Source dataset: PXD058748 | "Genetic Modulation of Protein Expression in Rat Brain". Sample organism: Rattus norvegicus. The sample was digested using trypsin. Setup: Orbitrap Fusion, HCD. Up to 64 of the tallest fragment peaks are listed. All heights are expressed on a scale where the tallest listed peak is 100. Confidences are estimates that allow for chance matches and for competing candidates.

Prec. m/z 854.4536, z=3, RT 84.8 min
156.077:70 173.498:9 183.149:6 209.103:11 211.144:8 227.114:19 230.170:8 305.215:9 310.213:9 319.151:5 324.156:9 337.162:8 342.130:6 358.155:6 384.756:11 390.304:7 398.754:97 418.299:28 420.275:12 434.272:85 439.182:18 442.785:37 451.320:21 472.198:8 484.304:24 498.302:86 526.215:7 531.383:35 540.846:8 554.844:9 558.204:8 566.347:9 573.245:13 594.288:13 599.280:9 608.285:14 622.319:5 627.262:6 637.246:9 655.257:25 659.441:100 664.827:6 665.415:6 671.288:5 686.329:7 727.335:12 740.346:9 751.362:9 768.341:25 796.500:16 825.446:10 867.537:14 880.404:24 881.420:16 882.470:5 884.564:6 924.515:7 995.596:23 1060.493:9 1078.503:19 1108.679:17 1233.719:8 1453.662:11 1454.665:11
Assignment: (tmtpro)-GMEEEPTHLPLVVC(cam)VDK(tmtpro)
Confidence: high, 90%
PTMs: a TMTpro tag on the N-terminus, carbamidomethylation on C14 and a TMTpro tag on K17
Elemental formula: C100[13C]14H187N23[15N]4O34S2
Theoretical neutral mass: 2560.3526 Da
Mass error: -5.3 ppm
Bond coverage: 11 of 16
Source protein: ATP-binding cassette sub-family A member 2 (Abca2, Q9ESR9)
Neutral mass: 2560.339 Da
Assigned peaks:
* 880.404 = b5
* 451.320 = y1
* 1078.503 = b7
* 608.285 = b8^2+
* 825.446 = y4
* 1060.493 = b7-H2O
* 566.347 = y2
* 305.215 = cleaved tag
* 599.280 = b8-H2O^2+
* 751.362 = b4
* 1233.719 = y8
* 924.515 = y5
* 665.415 = y3
* 664.827 = b9^2+
* 622.319 = b3